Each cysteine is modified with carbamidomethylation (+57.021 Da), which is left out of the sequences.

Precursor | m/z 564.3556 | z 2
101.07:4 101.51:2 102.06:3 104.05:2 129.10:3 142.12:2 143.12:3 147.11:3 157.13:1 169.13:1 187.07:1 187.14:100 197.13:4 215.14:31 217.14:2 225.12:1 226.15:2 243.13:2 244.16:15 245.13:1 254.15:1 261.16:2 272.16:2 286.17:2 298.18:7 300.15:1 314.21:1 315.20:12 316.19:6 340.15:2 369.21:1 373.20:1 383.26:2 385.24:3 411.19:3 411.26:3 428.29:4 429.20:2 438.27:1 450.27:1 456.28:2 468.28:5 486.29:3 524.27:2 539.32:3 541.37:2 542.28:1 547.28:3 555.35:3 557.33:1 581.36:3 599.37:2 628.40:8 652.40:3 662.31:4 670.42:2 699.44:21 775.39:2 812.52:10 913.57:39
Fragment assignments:
y1+: 147.11
y2+: 244.16
y3+: 315.20
y4+: 428.29
y5+: 541.37
y6+: 628.40
y7+: 699.44
y8+: 812.52
y9+: 913.57
b2+: 215.14
b3+: 316.19
y1-H2O+: 129.10
y2-H2O+: 226.15
b2-H2O+: 197.13
b3-H2O+: 298.18
b4-H2O+: 411.26
a2+: 187.14
p-H2O++: 555.35
internal LAS-H2O: 254.15
internal LAS: 272.16
internal TLA: 286.17
internal SLI: 314.21
internal TLAS: 373.20
internal LASL: 385.24
Proposed peptide: TITLASLIAPK
Certainty: 99%
Mods: none; Elemental formula: C52H94N12O15; Calculated monoisotopic mass: 1126.6962 Da; Precursor error: +0.4 ppm; Explained intensity: 79%; Taxon: Marchantia polymorpha; Neutral mass: 1126.697 Da; Stretches of unproven order: T1-I2
Probably mixed in: EIDAIMLELDGTQNK [z=3] - b2+ 243.13, y2+ 261.16, b4+ 429.20, b5+ 542.28, y5+ 547.28, y6+ 662.31, y7+ 775.39

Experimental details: In terms of species, the sample is from Marchantia polymorpha. Sample details: run type: fraction series; material: thallus with rhizoids; pooled conditions: Tak-1, Tak-2, Mpfer-1, Mpmri-1; extract: strong cation exchange fractionation; fraction: SCX fraction 5. The peptides result from digestion with trypsin. Fragment spectra were generated by HCD and measured on Q Exactive Plus.